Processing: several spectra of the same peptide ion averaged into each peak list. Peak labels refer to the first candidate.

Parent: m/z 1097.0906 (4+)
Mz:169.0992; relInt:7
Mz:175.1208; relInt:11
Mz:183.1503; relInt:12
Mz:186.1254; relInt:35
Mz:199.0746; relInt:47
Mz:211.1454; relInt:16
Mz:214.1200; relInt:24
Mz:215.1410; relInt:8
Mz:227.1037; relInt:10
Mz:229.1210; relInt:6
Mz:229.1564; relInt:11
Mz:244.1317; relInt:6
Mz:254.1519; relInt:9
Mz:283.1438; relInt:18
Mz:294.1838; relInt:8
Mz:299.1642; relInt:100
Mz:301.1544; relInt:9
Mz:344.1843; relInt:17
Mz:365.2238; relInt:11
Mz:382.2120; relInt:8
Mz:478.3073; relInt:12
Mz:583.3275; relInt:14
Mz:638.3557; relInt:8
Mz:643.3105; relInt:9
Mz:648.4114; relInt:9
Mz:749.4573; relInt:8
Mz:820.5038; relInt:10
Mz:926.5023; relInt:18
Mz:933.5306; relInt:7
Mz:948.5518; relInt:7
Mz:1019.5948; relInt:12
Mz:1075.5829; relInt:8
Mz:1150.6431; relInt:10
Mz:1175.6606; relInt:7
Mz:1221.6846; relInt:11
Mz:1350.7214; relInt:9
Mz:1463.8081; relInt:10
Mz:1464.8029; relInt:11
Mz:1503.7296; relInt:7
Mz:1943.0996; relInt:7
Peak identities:
- y2, 294.1838
- y3, 365.2238
- y4, 478.3073
- y6, 648.4114
- y7, 749.4573
- y8, 820.5038
- y9, 948.5518
- y10, 1019.5948
- y11, 1150.6431
- y12, 1221.6846
- y13, 1350.7214
- y14, 1463.8081
- y19, 1943.0996
- b6-NH3, 583.3275
- int PGV, 254.1519
- int QAT-H2O, 283.1438
- int QAT, 301.1544
- y14 iso1, 1464.8029
Possible sequences:
  AVKN[Deamidated]VSVN[Deamidated]EPFFQGHFPGKPIFPGVLILEAMAQATGILAFK, probability 90%
Modified residues: deamidation on N4 and deamidation on N8
Bonds covered: 13 of 40
Order taken from the database: A1-F22, P23-I27, G36-I37, F40-K41

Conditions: Species: Escherichia coli. Fragmentation = HCD.